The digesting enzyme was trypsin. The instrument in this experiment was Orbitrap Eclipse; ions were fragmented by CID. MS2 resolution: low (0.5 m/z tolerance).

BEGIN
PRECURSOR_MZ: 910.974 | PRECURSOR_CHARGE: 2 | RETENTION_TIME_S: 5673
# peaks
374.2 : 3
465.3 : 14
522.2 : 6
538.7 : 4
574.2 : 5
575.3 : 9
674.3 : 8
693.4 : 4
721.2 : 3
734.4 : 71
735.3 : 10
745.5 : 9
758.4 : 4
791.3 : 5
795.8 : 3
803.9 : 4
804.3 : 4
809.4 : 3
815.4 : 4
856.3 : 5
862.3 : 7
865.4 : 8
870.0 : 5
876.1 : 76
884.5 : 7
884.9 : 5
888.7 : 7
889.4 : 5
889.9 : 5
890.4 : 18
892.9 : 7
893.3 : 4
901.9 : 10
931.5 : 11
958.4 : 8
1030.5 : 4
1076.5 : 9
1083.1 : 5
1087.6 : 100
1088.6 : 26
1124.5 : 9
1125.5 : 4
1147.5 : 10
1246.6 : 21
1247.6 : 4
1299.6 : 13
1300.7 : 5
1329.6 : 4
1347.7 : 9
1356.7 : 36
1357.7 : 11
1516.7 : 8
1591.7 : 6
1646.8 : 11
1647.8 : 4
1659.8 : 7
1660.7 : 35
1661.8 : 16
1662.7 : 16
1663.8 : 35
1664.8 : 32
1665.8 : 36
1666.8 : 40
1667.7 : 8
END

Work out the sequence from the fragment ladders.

Converting the precursor at m/z 910.974 (2+) to neutral mass gives 1819.933 Da.

With water plus a proton (19.018) as the starting point, the y ladder from the C-terminus reads:
y? 575.3: +556.3 = a gap, not read here
y? 674.3: +99.0 = V
y? 745.5: +71.2 = A
y? 931.5: +186.0 = W
y? 1030.5: +99.0 = V
y? 1087.6: +57.1 = G
y? 1299.6: +212.0 = maybe D + P, or L/I + V; order not shown
y? 1356.7: +57.1 = G
The whole peptide (MH+) lies 464.2 above the last y ion, matching C(+57.02) with the terminal +304.21

b series read N-terminus first; origin at a proton (1.007):
b1 465.3: +464.3 = C(+57.02) with the terminal +304.21
b2 522.2: +56.9 = G
b4 734.4: +212.2 = maybe D + P, or L/I + V; order not shown
b5 791.3: +56.9 = G
b6 890.4: +99.1 = V
b7 1076.5: +186.1 = W
b8 1147.5: +71.0 = A
b9 1246.6: +99.1 = V
b10 1347.7: +101.1 = T
b12 1646.8: +299.1 = maybe L/I + W; order not shown
Going from the last b ion to the whole peptide (MH+ minus water): 156.1 = R

These singly charged ions give only part of the sequence: (tmtpro)-C(cam)G(212.2 Da)GVWAVT(299.1 Da)R.

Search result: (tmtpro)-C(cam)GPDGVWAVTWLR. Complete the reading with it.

Gap 212.2 -> PD (212.080)
Gap 299.1 -> WL (299.163)
Whole peptide: calculated 1819.936 Da, measured 1819.933.

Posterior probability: 0.99
Peaks accounted for:
* 575.3 = y4
* 674.3 = y5
* 745.5 = y6
* 931.5 = y7
* 1030.5 = y8
* 1087.6 = y9
* 1299.6 = y11
* 1356.7 = y12
* 465.3 = b1
* 522.2 = b2
* 734.4 = b4
* 791.3 = b5
* 890.4 = b6
* 1076.5 = b7
* 1147.5 = b8
* 1246.6 = b9
* 1347.7 = b10
* 1646.8 = b12
* 1329.6 = b10-H2O
* 1516.7 = b11-NH3
* 901.9 = precursor-H2O++
* 735.3 = b4 M+1
* 1088.6 = y9 M+1
* 1247.6 = b9 M+1
* 1300.7 = y11 M+1
* 1357.7 = y12 M+1
* 1647.8 = b12 M+1